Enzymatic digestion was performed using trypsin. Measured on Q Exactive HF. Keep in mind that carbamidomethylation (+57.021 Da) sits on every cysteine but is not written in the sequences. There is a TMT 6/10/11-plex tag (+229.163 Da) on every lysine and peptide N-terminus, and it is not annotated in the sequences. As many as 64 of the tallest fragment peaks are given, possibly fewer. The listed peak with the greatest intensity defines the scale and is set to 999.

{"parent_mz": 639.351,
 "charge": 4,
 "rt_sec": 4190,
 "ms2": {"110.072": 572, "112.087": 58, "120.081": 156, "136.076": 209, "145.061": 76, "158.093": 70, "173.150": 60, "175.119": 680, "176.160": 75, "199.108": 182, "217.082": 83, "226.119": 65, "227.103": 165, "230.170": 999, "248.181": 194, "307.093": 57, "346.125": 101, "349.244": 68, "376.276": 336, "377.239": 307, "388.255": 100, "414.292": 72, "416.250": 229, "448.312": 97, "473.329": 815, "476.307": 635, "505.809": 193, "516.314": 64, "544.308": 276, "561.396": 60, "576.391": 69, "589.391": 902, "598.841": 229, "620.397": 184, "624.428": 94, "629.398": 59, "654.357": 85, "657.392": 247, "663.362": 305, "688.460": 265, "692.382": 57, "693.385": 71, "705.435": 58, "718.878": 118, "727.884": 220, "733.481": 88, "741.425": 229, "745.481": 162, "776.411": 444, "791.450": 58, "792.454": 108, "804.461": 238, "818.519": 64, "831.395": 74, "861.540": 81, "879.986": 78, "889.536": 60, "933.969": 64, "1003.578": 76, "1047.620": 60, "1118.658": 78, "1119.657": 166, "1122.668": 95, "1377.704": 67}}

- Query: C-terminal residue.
  The residue is arginine (R).

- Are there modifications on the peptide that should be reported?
  No modification to report.

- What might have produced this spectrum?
  #1 FVLVGSGNPEEGELRPQLLDR - 99%

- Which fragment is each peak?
  y1 175.119, y4 516.314, y6 741.425, y8++ 505.809, y10++ 598.841, y11++ 663.362, y12++ 727.884, y13++ 776.411, y17++ 933.969, b1 377.239, b2 476.307, b3 589.391, b4 688.460, b5 745.481, b7 889.536, b8 1003.578, y1-NH3 158.093, y11-H2O++ 654.357, y12-H2O++ 718.878, a1 349.244, a2 448.312, a3 561.396, a7 861.540, internal-GS 145.061, internal-PE-CO 199.108, internal-PQ 226.119, internal-PE 227.103, imm(R-NH3) 112.087, imm(F) 120.081, cleaved tag 230.170

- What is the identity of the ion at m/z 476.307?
  At m/z 476.307: b2, corresponding to the first 2 residues (FV), charge 1+.